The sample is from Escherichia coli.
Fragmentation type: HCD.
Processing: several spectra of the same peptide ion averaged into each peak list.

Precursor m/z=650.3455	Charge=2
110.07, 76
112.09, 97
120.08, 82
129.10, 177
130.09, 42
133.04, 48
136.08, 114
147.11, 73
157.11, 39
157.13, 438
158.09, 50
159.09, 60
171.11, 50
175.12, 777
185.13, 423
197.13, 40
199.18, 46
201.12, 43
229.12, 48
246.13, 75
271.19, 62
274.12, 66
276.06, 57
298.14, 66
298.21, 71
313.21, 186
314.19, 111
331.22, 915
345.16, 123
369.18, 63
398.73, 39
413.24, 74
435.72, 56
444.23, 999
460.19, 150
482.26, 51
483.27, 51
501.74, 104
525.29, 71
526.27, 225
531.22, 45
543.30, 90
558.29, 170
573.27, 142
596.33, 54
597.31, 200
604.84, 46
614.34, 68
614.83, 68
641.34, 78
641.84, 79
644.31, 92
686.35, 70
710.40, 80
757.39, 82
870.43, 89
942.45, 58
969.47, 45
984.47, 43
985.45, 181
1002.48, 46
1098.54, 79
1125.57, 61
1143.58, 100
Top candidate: ALIDC(cam)LAPDRR
ID confidence: almost certain
PTMs: carbamidomethylation on C5
Cleavages seen: 9 of 10
Assigned peaks: 112.09 -> imm. R-NH3; 133.04 -> imm. C(cam); 157.11 -> y(1)-H2O+; 157.13 -> a(2)+; 158.09 -> y(1)-NH3+; 175.12 -> y(1)+; 185.13 -> b(2)+; 201.12 -> int. ID-CO; 229.12 -> int. ID; 246.13 -> int. C(cam)L-CO; 274.12 -> int. C(cam)L; 276.06 -> int. DC(cam); 298.21 -> b(3)+; 313.21 -> y(2)-H2O+; 314.19 -> y(2)-NH3+; 331.22 -> y(2)+; 345.16 -> int. C(cam)LA; 369.18 -> int. PDR; 413.24 -> b(4)+; 435.72 -> y(7)-NH3++; 444.23 -> y(7)++; 460.19 -> int. DC(cam)LA; 501.74 -> y(8)++; 525.29 -> y(4)-H2O+; 526.27 -> y(4)-NH3+; 543.30 -> y(4)+; 558.29 -> y(9)++; 573.27 -> b(5)+; 596.33 -> y(5)-H2O+; 597.31 -> y(5)-NH3+; 614.34 -> y(5)+; 614.83 -> y(10)++; 641.34 -> p-H2O++; 641.84 -> p-NH3++; 686.35 -> b(6)+; 710.40 -> y(6)-NH3+; 757.39 -> b(7)+; 870.43 -> y(7)-NH3+; 969.47 -> b(9)+; 984.47 -> y(8)-H2O+; 985.45 -> y(8)-NH3+; 1002.48 -> y(8)+; 1098.54 -> y(9)-NH3+; 1125.57 -> b(10)+